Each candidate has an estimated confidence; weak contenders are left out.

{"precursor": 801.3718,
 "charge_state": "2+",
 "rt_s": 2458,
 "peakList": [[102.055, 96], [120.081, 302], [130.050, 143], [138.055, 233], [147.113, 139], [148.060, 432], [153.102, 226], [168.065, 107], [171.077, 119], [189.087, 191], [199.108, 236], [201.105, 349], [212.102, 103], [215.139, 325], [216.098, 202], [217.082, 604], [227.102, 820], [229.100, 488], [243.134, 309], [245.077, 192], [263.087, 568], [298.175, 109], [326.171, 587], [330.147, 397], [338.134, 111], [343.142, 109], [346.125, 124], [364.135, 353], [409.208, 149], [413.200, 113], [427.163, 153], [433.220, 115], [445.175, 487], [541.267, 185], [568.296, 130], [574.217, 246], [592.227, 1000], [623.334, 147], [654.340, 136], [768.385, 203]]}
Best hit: LEPEVSQLNPMTDE - high, 90%
PTMs: none | Elemental formula: C67H108N16O27S | Calculated mass: 1600.7291 Da | Precursor mass error: -0.0 ppm | From protein: Lectin (LOC106597314, A0A1S3QVR5) | Measured neutral mass: 1600.729 Da | Order taken from the database: L1-E2, P3-V5, S6-N9, P10-M11
What each peak is: 102.055 -> imm(E) | 130.050 -> y1-H2O+ | 148.060 -> y1+ | 215.139 -> a2+ | 243.134 -> b2+ | 245.077 -> y2-H2O+ | 263.087 -> y2+ | 326.171 -> internal PEV | 330.147 -> internal PMT | 343.142 -> internal NPM | 346.125 -> y3-H2O+ | 364.135 -> y3+ | 413.200 -> internal PEVS | 445.175 -> internal PMTD | 568.296 -> b5+ | 574.217 -> y5-H2O+ | 592.227 -> y5+ | 654.340 -> internal PEVSQL

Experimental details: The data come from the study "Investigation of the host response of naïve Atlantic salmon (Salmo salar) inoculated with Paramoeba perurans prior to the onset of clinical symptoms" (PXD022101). Sample from Salmo salar. Sample conditions: material: blood serum. The digestion used trypsin. Setup: Q Exactive, HCD.